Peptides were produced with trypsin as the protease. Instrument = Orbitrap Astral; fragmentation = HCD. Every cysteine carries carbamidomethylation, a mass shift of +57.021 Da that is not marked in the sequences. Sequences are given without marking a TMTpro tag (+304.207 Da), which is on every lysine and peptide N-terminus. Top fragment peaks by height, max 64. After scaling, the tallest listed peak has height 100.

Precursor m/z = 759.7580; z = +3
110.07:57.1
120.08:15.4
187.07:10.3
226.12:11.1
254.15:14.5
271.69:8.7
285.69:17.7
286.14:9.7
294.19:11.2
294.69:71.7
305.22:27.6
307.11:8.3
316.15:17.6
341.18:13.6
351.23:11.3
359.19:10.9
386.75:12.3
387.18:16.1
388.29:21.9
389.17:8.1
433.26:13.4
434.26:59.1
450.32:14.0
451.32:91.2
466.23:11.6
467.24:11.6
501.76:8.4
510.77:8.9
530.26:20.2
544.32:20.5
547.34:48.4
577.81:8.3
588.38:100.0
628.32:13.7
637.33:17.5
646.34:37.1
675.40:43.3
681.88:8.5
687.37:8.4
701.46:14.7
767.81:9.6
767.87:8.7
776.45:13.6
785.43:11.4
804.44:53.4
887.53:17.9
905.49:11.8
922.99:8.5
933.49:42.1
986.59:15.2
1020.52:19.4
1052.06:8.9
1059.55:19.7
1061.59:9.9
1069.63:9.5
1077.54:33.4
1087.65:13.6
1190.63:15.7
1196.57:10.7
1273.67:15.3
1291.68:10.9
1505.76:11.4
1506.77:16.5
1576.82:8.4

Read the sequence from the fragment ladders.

Precursor m/z 759.7580, charge 3+, neutral mass 2276.252 Da.

From the C-terminus, the y series, with water plus one proton (19.018) as its origin:
y1 451.32: +432.30 = K(+304.21)
y2 588.38: +137.06 = H
y3 701.46: +113.08 = L/I
y(n) 887.53: +186.07 = a gap that fits W, or A + D, or E + G (order open)
y(n) 986.59: +99.06 = V
y(n) 1087.65: +101.06 = T
What is left from the last y ion to MH+: 1189.61 = an unassigned stretch

b ions: N-terminus first, starting mass one proton (1.007):
b1 434.26: +433.25 = E with the terminal +304.21
b2 547.34: +113.08 = L/I
b3 675.40: +128.06 = Q
b4 804.44: +129.04 = E
b5 933.49: +129.05 = E
b6 1020.52: +87.03 = S
b7 1077.54: +57.02 = G
b8 1190.63: +113.09 = L/I
b9 1291.68: +101.05 = T
b11 1505.76: +214.08 = a gap that fits D + V (order open)
b12 1576.82: +71.06 = A
Subtracting water and the last b ion from MH+: 682.43 = an unassigned stretch

Between the cleavages of b 1505.76 and y 887.53, by the precursor mass: 115.02 = D

The peptide that matches is ELQEESGLTVDALHK, with a calculated mass of 2276.251 Da. The mass differences alone cannot distinguish L from I.

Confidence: 0.99
Peak identities: y2 at 588.38, y1 at 451.32, y2^2 at 294.69, b1 at 434.26, Imm-H at 110.07, b4 at 804.44, b2 at 547.34, b3 at 675.40, b5 at 933.49, b7 at 1077.54, tag ion at 305.22, y7^2 at 544.32, b6 at 1020.52, y5 at 887.53, internal TVD at 316.15, b11 M+1 at 1506.77, b8 at 1190.63, b9-H2O at 1273.67, y6 at 986.59, y3 at 701.46, a4 at 776.45, y7 at 1087.65, y4^2 at 386.75, a5 at 905.49, b11 at 1505.76, y3^2 at 351.23, b9 at 1291.68, internal SGLT at 359.19, internal DA at 187.07, internal VDA at 286.14, y7-H2O at 1069.63, b12 at 1576.82